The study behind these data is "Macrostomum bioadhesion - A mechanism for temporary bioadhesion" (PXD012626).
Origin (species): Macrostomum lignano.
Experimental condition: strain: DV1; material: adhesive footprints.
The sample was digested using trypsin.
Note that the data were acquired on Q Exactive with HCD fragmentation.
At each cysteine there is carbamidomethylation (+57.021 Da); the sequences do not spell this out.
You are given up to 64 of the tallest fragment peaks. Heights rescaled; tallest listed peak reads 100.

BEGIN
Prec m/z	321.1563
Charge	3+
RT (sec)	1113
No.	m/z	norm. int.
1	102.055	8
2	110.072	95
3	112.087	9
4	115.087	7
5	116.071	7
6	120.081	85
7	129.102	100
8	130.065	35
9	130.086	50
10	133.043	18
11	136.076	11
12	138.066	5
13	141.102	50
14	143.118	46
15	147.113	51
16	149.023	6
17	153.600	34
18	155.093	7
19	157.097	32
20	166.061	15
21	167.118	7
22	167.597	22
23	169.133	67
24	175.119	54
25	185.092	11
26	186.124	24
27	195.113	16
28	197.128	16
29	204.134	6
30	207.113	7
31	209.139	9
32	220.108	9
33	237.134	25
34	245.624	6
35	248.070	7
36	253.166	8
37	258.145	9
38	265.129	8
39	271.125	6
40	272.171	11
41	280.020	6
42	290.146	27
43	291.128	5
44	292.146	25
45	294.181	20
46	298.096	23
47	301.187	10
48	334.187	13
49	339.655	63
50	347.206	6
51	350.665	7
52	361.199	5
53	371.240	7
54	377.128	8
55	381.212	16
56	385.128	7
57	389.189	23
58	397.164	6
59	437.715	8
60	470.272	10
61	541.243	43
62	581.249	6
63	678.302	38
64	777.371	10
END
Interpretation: SPVHCSFK 0.99
PTMs: only the fixed ones | Elemental formula: C42H64N12O12S | Calculated monoisotopic mass: 960.4487 Da | Precursor error: -1.7 ppm | Cleavages seen: 7 of 7 | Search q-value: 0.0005 | Neutral mass: 960.447 Da
Peaks accounted for: imm. H at 110.072 | imm. F at 120.081 | y(1)-18 at 129.102 | y(1)-17 at 130.086 | imm. C(cam) at 133.043 | y(1) at 147.113 | a(2) at 157.097 | internal PV-28 at 169.133 | b(2) at 185.092 | internal PV at 197.128 | internal VH-28 at 209.139 | internal VH at 237.134 | internal CS at 248.070 | y(4)^2+ at 271.125 | b(5)^2+ at 291.128 | y(7)^3+ at 292.146 | y(2) at 294.181 | internal HC at 298.096 | internal PVH at 334.187 | y(5)^2+ at 339.655 | y(3) at 381.212 | internal HCS at 385.128 | y(6)^2+ at 389.189 | internal VHC at 397.164 | y(7)^2+ at 437.715 | y(4) at 541.243 | b(5) at 581.249 | y(5) at 678.302 | y(6) at 777.371